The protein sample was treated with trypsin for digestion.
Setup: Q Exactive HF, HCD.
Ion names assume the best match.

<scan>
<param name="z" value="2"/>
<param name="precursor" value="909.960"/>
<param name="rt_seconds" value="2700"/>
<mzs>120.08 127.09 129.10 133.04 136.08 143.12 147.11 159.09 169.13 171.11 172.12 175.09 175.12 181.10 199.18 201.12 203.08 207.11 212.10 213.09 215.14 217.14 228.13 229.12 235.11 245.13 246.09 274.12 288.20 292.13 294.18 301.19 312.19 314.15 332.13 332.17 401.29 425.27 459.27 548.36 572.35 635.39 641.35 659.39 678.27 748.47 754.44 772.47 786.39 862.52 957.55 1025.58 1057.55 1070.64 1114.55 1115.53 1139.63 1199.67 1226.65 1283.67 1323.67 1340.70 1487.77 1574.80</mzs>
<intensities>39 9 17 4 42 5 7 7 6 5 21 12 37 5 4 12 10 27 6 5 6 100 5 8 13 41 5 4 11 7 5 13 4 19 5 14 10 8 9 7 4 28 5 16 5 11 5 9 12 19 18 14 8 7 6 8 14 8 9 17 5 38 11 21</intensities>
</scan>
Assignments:
120.08,immonium F
136.08,immonium Y
175.12,y1
201.12,internal-IS
207.11,internal-SF-CO
217.14,a2
228.13,internal-NI
235.11,internal-SF
245.13,b2
288.20,y2
292.13,internal-SFG
314.15,b3-H2O
401.29,y3
548.36,y4
635.39,y5
748.47,y6
862.52,y7
1025.58,y8
1139.63,y9
1226.65,y10
1283.67,y11
1323.67,y12-NH3
1340.70,y12
1487.77,y13
1574.80,y14
Sequences that fit: {"MISFGGSNYNISFLIR": "99%"}
Formula: C83H127N21O23S
Backbone bonds with an ion: 14 of 15
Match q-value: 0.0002
Observed mass: 1817.905 Da